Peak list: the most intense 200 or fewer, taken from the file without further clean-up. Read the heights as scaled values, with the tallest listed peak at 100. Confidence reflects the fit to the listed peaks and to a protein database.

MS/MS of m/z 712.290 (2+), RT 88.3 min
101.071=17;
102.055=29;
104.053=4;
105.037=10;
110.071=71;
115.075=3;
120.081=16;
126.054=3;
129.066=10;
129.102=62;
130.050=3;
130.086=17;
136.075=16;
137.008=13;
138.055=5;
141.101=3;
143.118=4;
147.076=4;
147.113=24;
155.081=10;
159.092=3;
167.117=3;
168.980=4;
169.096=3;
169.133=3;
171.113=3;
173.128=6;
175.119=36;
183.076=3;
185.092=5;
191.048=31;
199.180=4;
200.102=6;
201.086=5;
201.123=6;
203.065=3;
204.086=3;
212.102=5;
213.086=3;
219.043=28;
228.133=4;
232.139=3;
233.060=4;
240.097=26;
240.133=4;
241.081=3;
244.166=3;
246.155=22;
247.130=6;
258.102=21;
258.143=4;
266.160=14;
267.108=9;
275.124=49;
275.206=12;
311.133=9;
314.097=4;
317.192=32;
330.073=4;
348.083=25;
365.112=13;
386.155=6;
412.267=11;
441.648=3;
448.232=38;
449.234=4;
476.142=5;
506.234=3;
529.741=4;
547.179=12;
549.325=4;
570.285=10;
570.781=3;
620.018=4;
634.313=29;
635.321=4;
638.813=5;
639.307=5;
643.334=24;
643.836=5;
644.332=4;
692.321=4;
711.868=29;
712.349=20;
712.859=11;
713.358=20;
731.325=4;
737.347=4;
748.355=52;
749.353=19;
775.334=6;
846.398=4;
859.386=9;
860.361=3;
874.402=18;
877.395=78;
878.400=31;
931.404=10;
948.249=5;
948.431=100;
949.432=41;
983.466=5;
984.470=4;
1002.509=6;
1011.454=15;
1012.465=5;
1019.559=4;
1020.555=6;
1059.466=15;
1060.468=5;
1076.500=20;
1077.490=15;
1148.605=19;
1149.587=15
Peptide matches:
1) DCEQAENWMAAR (very strong, 99%)
Modifications: none; Calculated monoisotopic mass: 1422.5656 Da; Explained intensity: 47%; Backbone bonds with an ion: 10 of 11; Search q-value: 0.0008; Neutral mass: 1422.565 Da; Residues whose order the peaks leave open: D1-C2
Fragment assignments: 101.07 immonium Q | 102.06 immonium E | 104.05 immonium M | 159.09 immonium W | 175.12 y1 | 183.08 internal-AE-H2O | 191.05 a2 | 200.10 internal-QA | 201.09 internal-AE | 219.04 b2 | 233.06 internal-CE | 246.16 y2 | 317.19 y3 | 330.07 b3-H2O | 348.08 b3 | 448.23 y4 | 449.23 y4 13C | 476.14 b4 | 529.74 y9-H2O^2 | 547.18 b5 | 634.31 y5 | 635.32 y5 13C | 731.33 y6-NH3 | 748.36 y6 | 749.35 y6 13C | 859.39 y7-H2O | 860.36 y7-NH3 | 877.40 y7 | 878.40 y7 13C | 931.40 y8-NH3 | 948.43 y8 | 949.43 y8 13C | 1059.47 y9-NH3 | 1060.47 y9-NH3 13C | 1076.50 y9

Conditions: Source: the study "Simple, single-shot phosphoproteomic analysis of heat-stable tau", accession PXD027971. The study's record names Macaca mulatta and Rattus norvegicus. Heat-stable (boiled, high salt, beta-mercaptoethanol) brain lysate; DTT or TCEP reduction, iodoacetamide alkylation, trypsin digestion, C18 desalting; total or TiO2-enriched phosphopeptides; nanoAcquity C18 140 min gradient, Q Exactive Plus, top-20 DDA HCD. Experimental condition: material: dorsolateral prefrontal cortex; time: 15.5 years of age; age group: young; extract: heat-stable fraction, total lysate (unenriched). The proteins were cleaved with trypsin.